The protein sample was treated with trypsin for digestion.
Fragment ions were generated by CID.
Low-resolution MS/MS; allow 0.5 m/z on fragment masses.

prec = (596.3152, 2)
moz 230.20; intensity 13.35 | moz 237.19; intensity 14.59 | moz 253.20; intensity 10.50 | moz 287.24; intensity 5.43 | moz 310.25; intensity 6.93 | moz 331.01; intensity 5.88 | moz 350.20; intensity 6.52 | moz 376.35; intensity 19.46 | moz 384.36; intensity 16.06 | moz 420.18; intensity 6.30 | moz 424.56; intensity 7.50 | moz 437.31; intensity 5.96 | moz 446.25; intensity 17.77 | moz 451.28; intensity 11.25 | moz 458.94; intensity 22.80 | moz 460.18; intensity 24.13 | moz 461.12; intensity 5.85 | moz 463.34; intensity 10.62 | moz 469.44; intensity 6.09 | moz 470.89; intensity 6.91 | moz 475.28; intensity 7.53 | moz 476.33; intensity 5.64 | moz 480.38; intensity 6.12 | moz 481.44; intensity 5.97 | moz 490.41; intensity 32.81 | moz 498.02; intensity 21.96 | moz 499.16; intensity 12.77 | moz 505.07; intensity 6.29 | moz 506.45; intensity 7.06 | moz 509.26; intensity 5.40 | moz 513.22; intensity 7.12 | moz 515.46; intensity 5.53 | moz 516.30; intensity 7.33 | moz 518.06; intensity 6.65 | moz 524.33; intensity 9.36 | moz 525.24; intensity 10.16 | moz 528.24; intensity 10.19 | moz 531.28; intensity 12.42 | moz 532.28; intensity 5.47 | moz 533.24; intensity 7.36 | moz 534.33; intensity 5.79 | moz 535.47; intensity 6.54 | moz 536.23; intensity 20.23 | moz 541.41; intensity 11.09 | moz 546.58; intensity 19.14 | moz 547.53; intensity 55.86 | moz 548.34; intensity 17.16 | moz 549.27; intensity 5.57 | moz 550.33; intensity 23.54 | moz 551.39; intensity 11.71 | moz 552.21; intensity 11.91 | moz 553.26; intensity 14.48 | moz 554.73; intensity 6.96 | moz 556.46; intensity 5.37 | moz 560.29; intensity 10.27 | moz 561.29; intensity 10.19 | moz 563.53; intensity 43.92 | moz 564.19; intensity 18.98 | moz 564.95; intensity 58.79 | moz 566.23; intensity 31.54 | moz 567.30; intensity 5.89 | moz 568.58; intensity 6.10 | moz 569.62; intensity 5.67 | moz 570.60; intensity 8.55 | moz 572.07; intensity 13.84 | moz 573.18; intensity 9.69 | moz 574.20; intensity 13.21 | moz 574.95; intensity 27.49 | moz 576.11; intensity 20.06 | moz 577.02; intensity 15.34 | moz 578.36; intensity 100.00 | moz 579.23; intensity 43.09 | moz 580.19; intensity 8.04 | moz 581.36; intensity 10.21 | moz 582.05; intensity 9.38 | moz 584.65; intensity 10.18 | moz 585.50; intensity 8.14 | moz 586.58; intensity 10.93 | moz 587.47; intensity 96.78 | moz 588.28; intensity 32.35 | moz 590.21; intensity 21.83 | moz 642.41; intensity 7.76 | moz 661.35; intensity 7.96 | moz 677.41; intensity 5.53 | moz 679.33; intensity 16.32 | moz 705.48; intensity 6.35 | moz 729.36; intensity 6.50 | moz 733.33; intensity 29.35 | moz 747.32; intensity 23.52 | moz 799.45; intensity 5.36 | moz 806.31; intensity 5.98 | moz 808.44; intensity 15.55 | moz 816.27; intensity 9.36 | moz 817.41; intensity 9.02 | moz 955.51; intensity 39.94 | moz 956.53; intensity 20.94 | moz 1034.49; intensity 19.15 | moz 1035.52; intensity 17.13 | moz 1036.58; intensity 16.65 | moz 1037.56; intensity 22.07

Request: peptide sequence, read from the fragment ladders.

Precursor at m/z 596.3152 and 2+, hence neutral mass 1190.616 Da.

y ions, from the C-terminus, starting at water plus a proton (19.018):
y1 376.35: +357.33 = K(+229.16)
y2 463.34: +86.99 = S
y3 550.33: +86.99 = S
y4 679.33: +129.00 = E
y5 808.44: +129.11 = E
y6 955.51: +147.07 = F
Taking the last y ion from MH+ leaves 236.11 = a gap (could be H + V, in either order)

b series | from N-terminus | start H+ (1.007):
b2 237.19: +236.18 = a gap (could be H + V, in either order)
b3 384.36: +147.17 = F
b4 513.22: +128.86 = E
b5 642.41: +129.19 = E
b6 729.36: +86.95 = S
b7 816.27: +86.91 = S
Between the last b ion and the whole peptide (MH+ - H2O): 357.34 = K(+229.16)

What the steps support is {236.18}FEESSK(+229.16); they leave the rest open.

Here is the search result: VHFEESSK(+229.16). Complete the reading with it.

236.18: VH, 236.127 by calculation
Its calculated mass is 1190.613 Da, and the precursor gives 1190.616.

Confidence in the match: high
Annotation:
b(2)	237.19
y(1)	376.35
b(3)	384.36
y(2)-NH3	446.25
y(2)	463.34
b(4)	513.22
y(3)-NH3	533.24
y(3)	550.33
p-H2O++	587.47
b(5)	642.41
y(4)-H2O	661.35
y(4)	679.33
b(6)	729.36
y(5)	808.44
b(7)	816.27
y(6)	955.51
y(6) M+1	956.53